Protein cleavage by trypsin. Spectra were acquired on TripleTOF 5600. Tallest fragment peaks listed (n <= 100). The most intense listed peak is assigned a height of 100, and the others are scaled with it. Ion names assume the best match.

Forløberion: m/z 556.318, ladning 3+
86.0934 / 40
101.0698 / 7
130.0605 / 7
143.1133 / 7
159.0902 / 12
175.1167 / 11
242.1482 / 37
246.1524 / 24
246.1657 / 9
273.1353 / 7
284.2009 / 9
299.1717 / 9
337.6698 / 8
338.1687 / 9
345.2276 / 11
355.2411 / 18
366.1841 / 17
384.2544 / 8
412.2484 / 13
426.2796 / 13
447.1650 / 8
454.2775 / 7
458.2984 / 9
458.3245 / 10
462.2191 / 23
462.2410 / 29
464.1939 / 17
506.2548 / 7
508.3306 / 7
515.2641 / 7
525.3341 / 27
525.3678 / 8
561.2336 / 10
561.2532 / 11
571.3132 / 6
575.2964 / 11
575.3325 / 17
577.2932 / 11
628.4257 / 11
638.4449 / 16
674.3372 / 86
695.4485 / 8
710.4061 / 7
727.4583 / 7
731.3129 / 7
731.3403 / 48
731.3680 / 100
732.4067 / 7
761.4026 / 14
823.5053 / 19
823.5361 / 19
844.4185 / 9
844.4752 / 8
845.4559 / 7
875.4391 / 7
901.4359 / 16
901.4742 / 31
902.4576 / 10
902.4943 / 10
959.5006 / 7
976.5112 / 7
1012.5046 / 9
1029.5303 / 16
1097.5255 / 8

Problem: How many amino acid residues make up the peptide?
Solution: 15 residues long.

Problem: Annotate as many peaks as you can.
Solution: 175.1167 [y1]; 464.1939 [y3]; 674.3372 [y5]; 337.6698 [y5 2+]; 731.3403 [y6]; 366.1841 [y6 2+]; 844.4185 [y7]; 1029.5303 [y9]; 515.2641 [y9 2+]; 242.1482 [b2]; 426.2796 [b4]; 525.3341 [b5]; 823.5053 [b8]; 447.1650 [y3-NH3]; 1012.5046 [y9-NH3]; 506.2548 [y9-H2O 2+]; 299.1717 [int. LQG]; 101.0698 [immonium Q]

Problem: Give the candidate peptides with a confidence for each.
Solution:
- LQLAVLQGLGPLC(cam)ER - 99%

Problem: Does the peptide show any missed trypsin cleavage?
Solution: None.

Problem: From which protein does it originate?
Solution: TELO2-interacting protein 1 homolog (TTI1, O43156), residues 982 to 996.